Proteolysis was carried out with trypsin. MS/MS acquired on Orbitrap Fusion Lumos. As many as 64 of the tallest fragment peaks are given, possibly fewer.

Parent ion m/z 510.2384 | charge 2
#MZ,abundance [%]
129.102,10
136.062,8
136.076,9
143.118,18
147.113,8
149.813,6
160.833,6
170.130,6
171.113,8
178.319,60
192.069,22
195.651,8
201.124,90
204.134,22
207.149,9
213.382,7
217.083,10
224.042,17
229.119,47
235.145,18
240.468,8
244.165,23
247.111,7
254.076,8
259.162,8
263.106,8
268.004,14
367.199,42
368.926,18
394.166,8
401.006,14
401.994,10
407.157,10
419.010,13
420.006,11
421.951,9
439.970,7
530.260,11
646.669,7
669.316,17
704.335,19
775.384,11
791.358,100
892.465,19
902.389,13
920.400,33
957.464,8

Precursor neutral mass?
Taking the proton mass 1.00728 off the m/z and then multiplying by 2 gives 1018.462 Da.

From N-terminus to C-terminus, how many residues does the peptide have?
Residue count: 9.

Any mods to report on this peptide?
Modifications to report: none.

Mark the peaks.
147.113 y1 +K | 204.134 y2 +G | 367.199 y3 +Y | 530.260 y4 +Y | 791.358 y7 +SSS | 920.400 y8 +E | 229.119 b2 +VE | 129.102 y1-H2O | 902.389 y8-H2O | 201.124 a2 | 217.083 internal ES | 136.076 immonium Y

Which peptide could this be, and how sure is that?
VESSSYYGK
Probability: 0.99

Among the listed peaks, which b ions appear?
b2.